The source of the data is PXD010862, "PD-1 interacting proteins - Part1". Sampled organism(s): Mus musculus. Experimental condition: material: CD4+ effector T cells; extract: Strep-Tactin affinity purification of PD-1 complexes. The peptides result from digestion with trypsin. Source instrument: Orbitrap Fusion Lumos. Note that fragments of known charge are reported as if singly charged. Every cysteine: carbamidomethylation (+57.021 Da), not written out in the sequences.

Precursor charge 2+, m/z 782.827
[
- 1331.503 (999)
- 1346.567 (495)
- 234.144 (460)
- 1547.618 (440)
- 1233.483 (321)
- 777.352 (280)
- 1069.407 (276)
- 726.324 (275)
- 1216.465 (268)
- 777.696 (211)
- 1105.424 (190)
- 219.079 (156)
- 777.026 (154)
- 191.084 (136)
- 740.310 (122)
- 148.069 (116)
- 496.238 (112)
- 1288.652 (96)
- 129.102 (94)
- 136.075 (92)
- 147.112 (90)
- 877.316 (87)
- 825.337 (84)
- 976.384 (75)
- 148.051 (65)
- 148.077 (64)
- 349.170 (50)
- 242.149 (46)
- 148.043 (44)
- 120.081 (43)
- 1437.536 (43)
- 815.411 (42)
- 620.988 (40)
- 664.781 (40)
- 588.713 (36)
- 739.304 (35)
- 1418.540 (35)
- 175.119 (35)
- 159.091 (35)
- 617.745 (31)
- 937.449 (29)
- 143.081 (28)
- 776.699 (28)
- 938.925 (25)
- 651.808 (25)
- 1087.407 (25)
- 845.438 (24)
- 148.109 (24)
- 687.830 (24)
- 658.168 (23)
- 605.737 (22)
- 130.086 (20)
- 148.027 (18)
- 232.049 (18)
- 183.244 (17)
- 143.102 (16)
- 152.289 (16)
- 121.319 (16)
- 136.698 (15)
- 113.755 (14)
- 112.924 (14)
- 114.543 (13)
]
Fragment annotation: 147.112 [y1]; 234.144 [y2]; 349.170 [y3]; 496.238 [y4]; 740.310 [y6]; 877.316 [y7]; 976.384 [y8]; 1105.424 [y9]; 1233.483 [y10]; 1346.567 [y11]; 739.304 [y12^2]; 219.079 [b2]; 825.337 [b7]; 1069.407 [b9]; 1216.465 [b10]; 1331.503 [b11]; 1418.540 [b12]; 129.102 [y1-H2O]; 130.086 [y1-NH3]; 1087.407 [y9-H2O]; 664.781 [y11-H2O^2]; 191.084 [a2]; 242.149 [IQ internal]; 120.081 [imm(F)]
Ranked matches:
1. SMIQEVDEDFDSK with a sodium ion in place of a proton (+21.982 Da); the site is not settled: 0.90
From protein: EF-hand domain-containing protein D2 (Efhd2, Q9D8Y0); Species: Mus musculus; Observed mass: 1563.639 Da